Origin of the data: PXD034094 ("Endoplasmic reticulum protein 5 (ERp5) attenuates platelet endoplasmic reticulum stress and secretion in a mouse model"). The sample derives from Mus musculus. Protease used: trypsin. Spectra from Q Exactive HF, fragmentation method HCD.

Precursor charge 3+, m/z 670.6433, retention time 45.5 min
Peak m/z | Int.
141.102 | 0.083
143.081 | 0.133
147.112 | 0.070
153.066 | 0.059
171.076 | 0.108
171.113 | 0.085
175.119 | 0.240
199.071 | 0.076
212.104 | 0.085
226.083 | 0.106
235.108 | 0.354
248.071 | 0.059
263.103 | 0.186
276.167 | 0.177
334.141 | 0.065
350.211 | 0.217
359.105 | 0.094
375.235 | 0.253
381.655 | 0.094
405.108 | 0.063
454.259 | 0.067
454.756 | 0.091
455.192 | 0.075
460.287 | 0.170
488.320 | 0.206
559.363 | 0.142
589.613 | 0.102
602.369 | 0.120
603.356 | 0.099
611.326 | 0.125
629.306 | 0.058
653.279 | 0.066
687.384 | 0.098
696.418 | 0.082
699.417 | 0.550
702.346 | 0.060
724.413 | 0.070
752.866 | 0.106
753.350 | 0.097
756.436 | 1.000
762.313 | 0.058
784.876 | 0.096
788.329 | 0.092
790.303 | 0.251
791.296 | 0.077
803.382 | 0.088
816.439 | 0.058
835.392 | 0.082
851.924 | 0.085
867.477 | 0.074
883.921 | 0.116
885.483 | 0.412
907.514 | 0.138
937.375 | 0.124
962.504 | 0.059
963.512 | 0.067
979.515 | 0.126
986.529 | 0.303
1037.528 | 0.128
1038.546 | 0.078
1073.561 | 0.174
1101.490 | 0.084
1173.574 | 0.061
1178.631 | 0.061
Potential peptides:
#1 [Formyl]-AADKDTC[Carbamidomethyl]FSTEGPNLVTR	favoured
#2 AADKDT[Formyl]C[Carbamidomethyl]FSTEGPNLVTR	outside chance
#3 AADK[Formyl]DTC[Carbamidomethyl]FSTEGPNLVTR	outside chance
Source protein: Albumin (Alb, P07724)
Organism: Mus musculus
Neutral mass: 2008.908 Da
What each peak is, assuming the first: 143.08 (a2); 153.07 (b2-H2O); 171.08 (b2); 175.12 (y1); 212.10 (PN internal); 235.11 (FS internal); 276.17 (y2); 350.21 (y6++); 375.24 (y3); 488.32 (y4); 602.37 (y5); 699.42 (y6); 756.44 (y7); 762.31 (a7); 790.30 (b7); 867.48 (y8-H2O); 885.48 (y8); 937.38 (b8); 986.53 (y9); 1073.56 (y10)